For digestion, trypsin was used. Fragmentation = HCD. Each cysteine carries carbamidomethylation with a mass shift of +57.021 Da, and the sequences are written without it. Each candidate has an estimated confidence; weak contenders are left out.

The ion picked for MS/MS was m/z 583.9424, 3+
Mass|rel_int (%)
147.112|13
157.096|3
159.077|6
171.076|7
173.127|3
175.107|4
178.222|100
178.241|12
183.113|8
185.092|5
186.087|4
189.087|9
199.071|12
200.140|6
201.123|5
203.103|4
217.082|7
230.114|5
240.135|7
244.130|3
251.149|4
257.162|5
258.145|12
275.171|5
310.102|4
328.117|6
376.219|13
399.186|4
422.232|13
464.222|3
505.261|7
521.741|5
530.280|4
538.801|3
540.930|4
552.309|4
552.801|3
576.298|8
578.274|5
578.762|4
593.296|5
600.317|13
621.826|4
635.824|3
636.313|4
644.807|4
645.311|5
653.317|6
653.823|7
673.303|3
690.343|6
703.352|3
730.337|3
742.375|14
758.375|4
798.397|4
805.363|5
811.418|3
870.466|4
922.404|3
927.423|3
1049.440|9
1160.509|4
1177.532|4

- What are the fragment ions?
  y1 (147.112), a2 (189.087), b2-H2O (199.071), b2 (217.082), y4-H2O^2 (244.130), y2-H2O (257.162), y2-NH3 (258.145), y2 (275.171), b3-H2O (328.117), y3 (376.219), b8-H2O^2 (464.222), y4 (505.261), b9-H2O^2 (521.741), y14^3 (540.930), y5 (576.298), b10-H2O^2 (578.762), y11-NH3^2 (644.807), y11-NH3^2 M+1 (645.311), y11^2 (653.317), y11^2 M+1 (653.823), y6 (690.343), b7-H2O (798.397), y7 (805.363), y9 (1049.440), y10-NH3 (1160.509), y10 (1177.532)

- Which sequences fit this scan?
  ESEVKKN[+0.9840]EDNAETQK (strong)